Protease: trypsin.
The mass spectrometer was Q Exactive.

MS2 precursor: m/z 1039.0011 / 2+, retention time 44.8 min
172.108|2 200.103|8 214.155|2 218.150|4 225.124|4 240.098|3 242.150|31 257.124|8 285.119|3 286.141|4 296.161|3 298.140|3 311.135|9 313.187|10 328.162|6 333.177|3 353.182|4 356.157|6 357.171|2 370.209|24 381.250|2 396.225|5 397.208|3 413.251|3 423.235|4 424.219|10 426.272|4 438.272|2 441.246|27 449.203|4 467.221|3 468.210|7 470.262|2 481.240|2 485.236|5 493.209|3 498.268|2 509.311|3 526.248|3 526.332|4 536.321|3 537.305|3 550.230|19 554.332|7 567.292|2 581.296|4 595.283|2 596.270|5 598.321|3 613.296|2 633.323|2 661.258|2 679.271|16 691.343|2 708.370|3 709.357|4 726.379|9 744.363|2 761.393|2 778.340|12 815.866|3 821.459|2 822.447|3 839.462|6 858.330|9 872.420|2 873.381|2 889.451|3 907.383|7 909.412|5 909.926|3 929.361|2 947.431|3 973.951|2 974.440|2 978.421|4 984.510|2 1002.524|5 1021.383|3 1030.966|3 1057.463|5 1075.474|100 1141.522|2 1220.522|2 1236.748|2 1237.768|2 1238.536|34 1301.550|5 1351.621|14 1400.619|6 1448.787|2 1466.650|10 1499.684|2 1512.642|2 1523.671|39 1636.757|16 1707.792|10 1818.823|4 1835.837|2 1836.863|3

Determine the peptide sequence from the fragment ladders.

From precursor m/z 1039.0011 and charge 2+, the neutral mass comes to 2075.988 Da.

In the y series, reading runs from the C-terminus and begins at water plus a proton (19.018):
y2 218.150: +199.132 = a gap consistent with A + K
y3 333.177: +115.027 = D
y4 493.209: +160.032 = C(+57.02)
y5 550.230: +57.021 = G
y6 679.271: +129.041 = E
y7 778.340: +99.069 = V
y8 907.383: +129.043 = E
y9 978.421: +71.038 = A
y10 1075.474: +97.053 = P
y11 1238.536: +163.062 = Y
y12 1351.621: +113.085 = L/I
y13 1466.650: +115.029 = D
y14 1523.671: +57.021 = G
y15 1636.757: +113.086 = L/I
y16 1707.792: +71.035 = A
y17 1835.837: +128.045 = Q
Remainder from the last y ion to MH+: 241.16 = a gap consistent with L/I + Q

b ladder (N-terminus first), start = proton (1.007):
b2 242.150: +241.143 = a gap consistent with L/I + Q
b3 370.209: +128.059 = Q
b4 441.246: +71.037 = A
b5 554.332: +113.086 = L/I
b7 726.379: +172.047 = a gap consistent with D + G
b8 839.462: +113.083 = L/I
b9 1002.524: +163.062 = Y

Partial sequence: <241.143>QALGDLYPAEVEGC(cam)D<199.132>. Read L as L or I.

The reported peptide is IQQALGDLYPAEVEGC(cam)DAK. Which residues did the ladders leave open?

Gap 241.143 -> IQ (241.143)
Gap 199.132 -> AK (199.132)
Total: 2075.983 Da calculated, 2075.988 Da from the precursor.

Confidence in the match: 99%
Fragment assignments:
172.108  QA-CO internal
200.103  QA internal
214.155  a2
218.150  y2
225.124  b2-NH3
242.150  b2
257.124  QQ internal
286.141  LGD internal
298.140  PAE internal
313.187  QAL internal
328.162  QQA internal
333.177  y3
353.182  b3-NH3
370.209  b3
397.208  PAEV internal
413.251  a4
423.235  b4-H2O
424.219  b4-NH3
441.246  b4
493.209  y4
526.248  PAEVE internal
526.332  a5
536.321  b5-H2O
537.305  b5-NH3
550.230  y5
554.332  b5
661.258  y6-H2O
679.271  y6
708.370  b7-H2O
709.357  b7-NH3
726.379  b7
778.340  y7
821.459  b8-H2O
839.462  b8
907.383  y8
973.951  y18-NH3²⁺
974.440  y18-NH3²⁺ isotope
978.421  y9
984.510  b9-H2O
1002.524  b9
1057.463  y10-H2O
1075.474  y10
1220.522  y11-H2O
1238.536  y11
1351.621  y12
1466.650  y13
1523.671  y14
1636.757  y15
1707.792  y16
1818.823  y17-NH3
1835.837  y17
1836.863  y17 isotope
Likely also present: YGIDMVVC(cam)GHHQDFWSK (2+, m/z 1039.96): b4 449.203, y4 567.292, y7 947.431, y9 1141.522, y10 1301.550, y11 1400.619, y12 1499.684, b13 1512.642